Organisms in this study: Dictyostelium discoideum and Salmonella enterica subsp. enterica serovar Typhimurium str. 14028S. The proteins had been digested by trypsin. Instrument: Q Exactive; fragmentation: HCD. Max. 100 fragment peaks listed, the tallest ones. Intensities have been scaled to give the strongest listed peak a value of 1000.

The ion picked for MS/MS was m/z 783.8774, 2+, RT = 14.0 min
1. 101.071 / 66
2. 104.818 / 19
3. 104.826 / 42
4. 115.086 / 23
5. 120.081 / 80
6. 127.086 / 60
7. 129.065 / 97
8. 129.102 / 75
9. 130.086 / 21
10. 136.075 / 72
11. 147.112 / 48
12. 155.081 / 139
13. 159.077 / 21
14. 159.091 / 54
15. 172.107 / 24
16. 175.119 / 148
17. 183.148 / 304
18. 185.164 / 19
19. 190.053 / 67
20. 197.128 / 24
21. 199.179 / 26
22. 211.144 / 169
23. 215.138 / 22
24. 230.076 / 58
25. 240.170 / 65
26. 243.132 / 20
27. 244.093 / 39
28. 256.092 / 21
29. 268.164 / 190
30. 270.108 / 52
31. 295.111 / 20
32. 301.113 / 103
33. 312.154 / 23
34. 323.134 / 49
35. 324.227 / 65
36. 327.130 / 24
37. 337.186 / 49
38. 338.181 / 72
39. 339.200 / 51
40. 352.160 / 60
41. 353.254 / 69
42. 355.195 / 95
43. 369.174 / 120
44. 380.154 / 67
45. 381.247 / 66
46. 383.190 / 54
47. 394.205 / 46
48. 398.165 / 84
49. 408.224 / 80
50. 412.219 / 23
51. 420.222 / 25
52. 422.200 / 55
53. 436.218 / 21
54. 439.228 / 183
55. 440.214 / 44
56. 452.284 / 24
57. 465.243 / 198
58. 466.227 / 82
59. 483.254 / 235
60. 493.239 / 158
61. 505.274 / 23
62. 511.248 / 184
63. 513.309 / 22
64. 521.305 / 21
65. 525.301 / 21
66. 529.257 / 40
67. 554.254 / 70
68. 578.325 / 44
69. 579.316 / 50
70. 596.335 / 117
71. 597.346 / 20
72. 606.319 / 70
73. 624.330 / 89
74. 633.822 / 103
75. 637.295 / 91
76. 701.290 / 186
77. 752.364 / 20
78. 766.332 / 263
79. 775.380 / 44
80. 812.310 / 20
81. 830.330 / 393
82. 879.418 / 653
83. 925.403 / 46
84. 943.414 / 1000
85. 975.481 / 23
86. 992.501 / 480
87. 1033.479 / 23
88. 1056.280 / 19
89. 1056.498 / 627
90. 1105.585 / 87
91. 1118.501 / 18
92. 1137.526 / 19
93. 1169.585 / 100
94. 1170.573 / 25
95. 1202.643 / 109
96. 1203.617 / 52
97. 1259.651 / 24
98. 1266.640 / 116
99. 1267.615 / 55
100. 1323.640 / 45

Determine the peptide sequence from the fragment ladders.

Precursor m/z 783.8774, charge 2+, neutral mass 1565.740 Da.

y series | from C-terminus | start H2O + H+ (19.018):
y1 175.119: +156.101 = R
y2 338.181: +163.062 = Y
y3 439.228: +101.047 = T
y4 554.254: +115.026 = D
y5 701.290: +147.036 = M(+15.99)
y6 830.330: +129.040 = E
y7 943.414: +113.084 = L/I
y8 1056.498: +113.084 = L/I
y9 1169.585: +113.087 = L/I
y10 1266.640: +97.055 = P
From: last y ion; to: whole peptide (MH+); difference: 300.11 = a gap that may be H + Y, or N + W (this step gives no order)

Start at 1.007 (a proton) and follow the b series from the N-terminus:
b 129.065: +128.058 = a gap that may be Q, or A + G (this step gives no order)
b 244.093: +115.028 = perhaps D
b 301.113: +57.020 = G
b 398.165: +97.052 = P
b 511.248: +113.083 = L/I
b 624.330: +113.082 = L/I

Reading, N- to C-terminus: <128.058><115.028>GPLLLEM[+15.9949]DTYR (unresolved stretches are given as masses). Leu and Ile weigh the same, so both are written L.

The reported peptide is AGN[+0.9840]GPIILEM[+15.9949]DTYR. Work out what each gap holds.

The gap of 128.058 is AG, calculated 128.059.
The gap of 115.028 is N[+0.9840], calculated 115.027.
The peptide's calculated mass is 1565.740 Da.

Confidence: confident, 98%
Explained peaks: 101.071: a2, 127.086: int(GP-CO), 129.065: b2, 136.075: imm Y, 155.081: int(GP), 175.119: y1, 183.148: int(PI-CO), 211.144: int(PI), 215.138: int(LE-CO), 230.076: int(GN[+0.9840]G), 243.132: int(LE), 244.093: b3, 268.164: int(GPI), 270.108: int(N[+0.9840]GP), 301.113: b4, 324.227: int(PII), 327.130: int(GN[+0.9840]GP), 338.181: y2, 380.154: b5-H2O, 381.247: int(GPII), 383.190: int(N[+0.9840]GPI), 398.165: b5, 422.200: y3-NH3, 439.228: y3, 483.254: a6, 493.239: b6-H2O, 511.248: b6, 554.254: y4, 596.335: a7, 606.319: b7-H2O, 624.330: b7, 633.822: y10(2+), 637.295: y5-CH4SO, 701.290: y5, 766.332: y6-CH4SO, 830.330: y6, 879.418: y7-CH4SO, 925.403: y7-H2O, 943.414: y7, 992.501: y8-CH4SO, 1056.498: y8, 1105.585: y9-CH4SO, 1169.585: y9, 1202.643: y10-CH4SO, 1259.651: y11-CH4SO, 1266.640: y10